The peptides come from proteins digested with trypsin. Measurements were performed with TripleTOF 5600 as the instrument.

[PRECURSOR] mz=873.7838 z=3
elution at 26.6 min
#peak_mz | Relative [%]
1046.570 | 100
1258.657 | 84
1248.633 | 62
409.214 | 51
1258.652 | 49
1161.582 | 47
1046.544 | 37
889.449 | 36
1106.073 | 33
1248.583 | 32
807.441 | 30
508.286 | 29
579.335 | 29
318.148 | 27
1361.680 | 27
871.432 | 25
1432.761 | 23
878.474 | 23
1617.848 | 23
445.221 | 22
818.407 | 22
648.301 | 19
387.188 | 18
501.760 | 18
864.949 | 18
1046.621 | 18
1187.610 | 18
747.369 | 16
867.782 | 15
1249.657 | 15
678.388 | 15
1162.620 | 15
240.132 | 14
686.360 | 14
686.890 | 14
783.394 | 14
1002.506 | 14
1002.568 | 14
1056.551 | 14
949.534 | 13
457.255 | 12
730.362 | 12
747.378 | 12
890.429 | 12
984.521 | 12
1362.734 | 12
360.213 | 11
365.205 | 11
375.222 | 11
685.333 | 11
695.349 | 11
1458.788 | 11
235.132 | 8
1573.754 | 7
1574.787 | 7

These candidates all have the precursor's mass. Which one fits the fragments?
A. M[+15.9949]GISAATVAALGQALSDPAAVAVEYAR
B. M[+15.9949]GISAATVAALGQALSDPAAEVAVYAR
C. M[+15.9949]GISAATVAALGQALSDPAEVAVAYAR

It's B: M[+15.9949]GISAATVAALGQALSDPAAEVAVYAR. The b and y ion matches total 17 for A, 20 for B and 18 for C.

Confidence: firm, 99%
Annotation: 409.214: y3 +YAR, 508.286: y4 +V, 579.335: y5 +A, 678.388: y6 +V, 807.441: y7 +E, 878.474: y8 +A, 1046.570: y10 +PA, 1161.582: y11 +D, 1248.633: y12 +S, 1361.680: y13 +L, 1432.761: y14 +A, 1617.848: y16 +GQ, 318.148: b3 +M[+15.9949]GI, 648.301: b7, 747.369: b8 +V, 818.407: b9 +A, 889.449: b10 +A, 1187.610: b13 +LGQ, 1258.652: b14 +A, 1458.788: b16 +LS, 871.432: b10-H2O, 984.521: b11-H2O, 867.782: precursor-H2O³⁺, 387.188: int ALSD